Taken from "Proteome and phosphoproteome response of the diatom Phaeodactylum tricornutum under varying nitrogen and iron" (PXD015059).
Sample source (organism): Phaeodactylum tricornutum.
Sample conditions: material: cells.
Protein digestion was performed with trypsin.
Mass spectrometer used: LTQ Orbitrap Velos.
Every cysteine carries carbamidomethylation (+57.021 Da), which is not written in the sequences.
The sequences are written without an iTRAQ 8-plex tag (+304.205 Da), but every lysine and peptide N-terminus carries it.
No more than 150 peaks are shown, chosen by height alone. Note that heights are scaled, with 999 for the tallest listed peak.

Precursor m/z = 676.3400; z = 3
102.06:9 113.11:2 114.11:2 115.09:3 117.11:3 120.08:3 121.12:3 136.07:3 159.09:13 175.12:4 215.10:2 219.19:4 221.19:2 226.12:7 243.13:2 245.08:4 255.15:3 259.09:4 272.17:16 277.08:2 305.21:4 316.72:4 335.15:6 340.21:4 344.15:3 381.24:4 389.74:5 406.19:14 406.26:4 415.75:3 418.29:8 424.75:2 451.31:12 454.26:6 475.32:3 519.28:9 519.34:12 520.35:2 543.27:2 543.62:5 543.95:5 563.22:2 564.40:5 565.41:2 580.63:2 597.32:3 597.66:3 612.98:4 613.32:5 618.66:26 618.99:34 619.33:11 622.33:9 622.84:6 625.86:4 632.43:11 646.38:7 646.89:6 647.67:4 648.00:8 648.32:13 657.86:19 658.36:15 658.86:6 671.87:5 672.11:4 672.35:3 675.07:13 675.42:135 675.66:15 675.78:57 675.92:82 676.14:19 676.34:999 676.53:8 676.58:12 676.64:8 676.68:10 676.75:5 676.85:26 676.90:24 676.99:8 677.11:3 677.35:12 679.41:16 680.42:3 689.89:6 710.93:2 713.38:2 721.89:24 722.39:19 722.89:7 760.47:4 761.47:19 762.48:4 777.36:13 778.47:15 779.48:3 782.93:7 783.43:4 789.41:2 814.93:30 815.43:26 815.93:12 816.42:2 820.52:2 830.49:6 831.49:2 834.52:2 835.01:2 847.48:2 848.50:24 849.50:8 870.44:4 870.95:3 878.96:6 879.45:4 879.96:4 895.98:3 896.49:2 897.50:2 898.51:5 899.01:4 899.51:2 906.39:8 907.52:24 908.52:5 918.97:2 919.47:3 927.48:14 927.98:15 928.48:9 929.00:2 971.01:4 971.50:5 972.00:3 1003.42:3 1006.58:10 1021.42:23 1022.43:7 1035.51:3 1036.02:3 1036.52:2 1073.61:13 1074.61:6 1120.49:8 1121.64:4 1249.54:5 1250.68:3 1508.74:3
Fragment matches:
mz,ion
676.34,parent^3
907.52,b6
1021.42,y8
679.41,b4
778.47,b5
406.19,y3
648.32,y5
777.36,y6
1006.58,b7
519.28,y4
102.06,imm. E
418.29,b1
1120.49,y9
906.39,y7
1022.43,y8 isotope
335.15,y2
1249.54,y10
908.52,b6 isotope
305.21,whole tag
760.47,b5-H2O
175.12,y1
779.48,b5 isotope
1003.42,y8-H2O
121.12,tag reporter
1508.74,b11
117.11,tag reporter
475.32,b2
344.15,int. EVD
114.11,tag reporter
113.11,tag reporter
Match: LGFGVEVDEEEIACR
Certainty: 99%
Chemical formula: C80[13C]7H139N22[15N]O30S; Mass error: -0.1 ppm; Matched intensity: 52%; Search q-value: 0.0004; Protein: Homoserine dehydrogenase (PTTT1_LOCUS54765, A0A8J9TFZ9); Protein positions: 234-248; Protein's organism: Phaeodactylum tricornutum